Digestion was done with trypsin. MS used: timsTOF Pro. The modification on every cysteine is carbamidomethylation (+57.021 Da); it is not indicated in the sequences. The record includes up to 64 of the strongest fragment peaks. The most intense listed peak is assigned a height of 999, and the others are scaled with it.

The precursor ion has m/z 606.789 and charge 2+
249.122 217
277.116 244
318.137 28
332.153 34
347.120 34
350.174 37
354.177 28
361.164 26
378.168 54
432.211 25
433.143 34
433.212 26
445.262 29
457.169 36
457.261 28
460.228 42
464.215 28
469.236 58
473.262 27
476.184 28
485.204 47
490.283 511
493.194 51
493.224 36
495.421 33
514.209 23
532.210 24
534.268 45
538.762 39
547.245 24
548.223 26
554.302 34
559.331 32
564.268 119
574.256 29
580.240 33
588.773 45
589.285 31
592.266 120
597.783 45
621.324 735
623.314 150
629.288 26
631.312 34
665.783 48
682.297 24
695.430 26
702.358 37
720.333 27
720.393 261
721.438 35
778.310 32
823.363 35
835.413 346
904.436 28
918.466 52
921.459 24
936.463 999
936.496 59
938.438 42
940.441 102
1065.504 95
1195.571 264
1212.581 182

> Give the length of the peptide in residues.
10 residues long.

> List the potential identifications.
FETDVMAMIR 0.99

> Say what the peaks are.
249.12 -> a2, 277.12 -> b2, 350.17 -> a3, 378.17 -> b3, 460.23 -> y8-NH3 2+, 473.26 -> y4-NH3, 490.28 -> y4, 493.19 -> b4, 564.27 -> a5, 574.26 -> b5-H2O, 592.27 -> b5, 597.78 -> parent-H2O 2+, 621.32 -> y5, 720.39 -> y6, 835.41 -> y7, 918.47 -> y8-H2O, 936.46 -> y8, 1065.50 -> y9, 1212.58 -> parent

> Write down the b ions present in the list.
b2, b3, b4 and b5.